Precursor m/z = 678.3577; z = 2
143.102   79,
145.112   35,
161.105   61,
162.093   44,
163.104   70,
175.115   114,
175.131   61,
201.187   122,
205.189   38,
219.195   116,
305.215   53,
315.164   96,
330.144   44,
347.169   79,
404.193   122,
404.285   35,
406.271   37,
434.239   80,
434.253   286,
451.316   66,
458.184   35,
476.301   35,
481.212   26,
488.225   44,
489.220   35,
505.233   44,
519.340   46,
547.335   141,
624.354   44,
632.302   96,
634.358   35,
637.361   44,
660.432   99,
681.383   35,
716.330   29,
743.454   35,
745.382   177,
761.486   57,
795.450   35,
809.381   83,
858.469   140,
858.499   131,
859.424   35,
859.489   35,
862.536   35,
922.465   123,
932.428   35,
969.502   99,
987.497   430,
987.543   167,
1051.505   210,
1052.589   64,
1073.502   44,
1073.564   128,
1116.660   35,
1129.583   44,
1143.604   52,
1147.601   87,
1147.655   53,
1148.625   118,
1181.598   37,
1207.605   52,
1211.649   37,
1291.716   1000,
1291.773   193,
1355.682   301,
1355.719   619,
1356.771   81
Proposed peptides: {"[iTRAQ8plex]-ELLTTM[Oxidation]GDR": "90%"}
Modified residues: an iTRAQ 8-plex tag on the N-terminus and oxidation on M6 | Elemental formula: C49[13C]7H98N15[15N]O20S | Theoretical neutral mass: 1354.7069 Da | Matched intensity: 30% | Bonds covered: 7 of 8 | Order taken from the database: G7-D8
Ions assigned: 1355.719 = precursor; 434.253 = b1; 745.382 = y7-CH4SO; 547.335 = b2; 858.469 = y8-CH4SO; 922.465 = y8; 660.432 = b3; 632.302 = y6-CH4SO; 809.381 = y7; 347.169 = y3; 761.486 = b4; 305.215 = tag ion; 519.340 = a2; 330.144 = y3-NH3; 1181.598 = b8; 743.454 = b4-H2O; 862.536 = b5

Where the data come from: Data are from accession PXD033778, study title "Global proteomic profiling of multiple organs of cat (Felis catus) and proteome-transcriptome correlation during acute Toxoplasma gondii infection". Material from Felis catus was analysed. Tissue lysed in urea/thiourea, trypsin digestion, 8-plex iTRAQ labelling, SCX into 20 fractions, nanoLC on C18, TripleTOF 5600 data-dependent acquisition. Conditions of this sample: time: 7 days post-infection. Digestion of the proteins employed trypsin. Which instrument? TripleTOF 5600.